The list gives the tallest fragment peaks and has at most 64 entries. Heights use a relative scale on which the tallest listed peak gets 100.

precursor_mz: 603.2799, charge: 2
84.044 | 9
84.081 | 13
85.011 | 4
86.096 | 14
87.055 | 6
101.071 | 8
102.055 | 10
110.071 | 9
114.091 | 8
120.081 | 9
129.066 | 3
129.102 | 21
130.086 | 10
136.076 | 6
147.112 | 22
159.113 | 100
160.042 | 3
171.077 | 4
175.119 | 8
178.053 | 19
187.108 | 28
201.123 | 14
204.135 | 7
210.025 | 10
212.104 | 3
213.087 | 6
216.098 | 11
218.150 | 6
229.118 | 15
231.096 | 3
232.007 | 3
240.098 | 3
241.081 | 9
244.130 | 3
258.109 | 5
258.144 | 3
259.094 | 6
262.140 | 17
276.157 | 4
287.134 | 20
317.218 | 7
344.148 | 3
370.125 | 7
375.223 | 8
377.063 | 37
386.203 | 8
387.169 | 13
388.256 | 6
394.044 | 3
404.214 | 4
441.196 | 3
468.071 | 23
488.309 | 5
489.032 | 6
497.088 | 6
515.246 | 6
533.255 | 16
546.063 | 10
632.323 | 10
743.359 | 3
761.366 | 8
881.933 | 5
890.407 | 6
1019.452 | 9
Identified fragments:
imm E-H2O: 84.04
imm K-NH3: 84.08
imm Q: 101.07
imm E: 102.06
y(1)-H2O: 129.10
y(1)-NH3: 130.09
y(1): 147.11
a(2): 159.11
b(2): 187.11
y(2)-H2O: 258.14
y(2): 276.16
y(3)-H2O: 386.20
y(3): 404.21
y(4)-H2O: 515.25
y(4): 533.26
y(5): 632.32
y(6)-H2O: 743.36
y(6): 761.37
y(7): 890.41
y(8): 1019.45
Candidate: SVEEEVEQEK
Estimated probability: 99%
Formula: C49H80N12O23 | Mass error: -0.6 ppm | Bonds covered: 8 of 9 | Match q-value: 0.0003 | Protein: Intraflagellar transport protein 74 homolog (Ift74, Q8BKE9) | Residues: 203-212 | Species: Mus musculus | Precursor neutral mass: 1204.545 Da

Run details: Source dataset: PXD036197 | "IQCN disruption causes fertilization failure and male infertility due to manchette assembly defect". The sample analysed here came from Mus musculus. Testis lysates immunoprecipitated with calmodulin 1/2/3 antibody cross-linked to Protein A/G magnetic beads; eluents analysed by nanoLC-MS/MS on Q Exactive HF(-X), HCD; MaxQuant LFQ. The sample: strain: C57BL/6J; material: testis; time: 8 weeks of age; extract: calmodulin immunoprecipitation eluate. Proteolysis was carried out with trypsin. These spectra were measured on Q Exactive HF. The peak lists were processed by MaxQuant, which moves fragments of known charge to their 1+ m/z.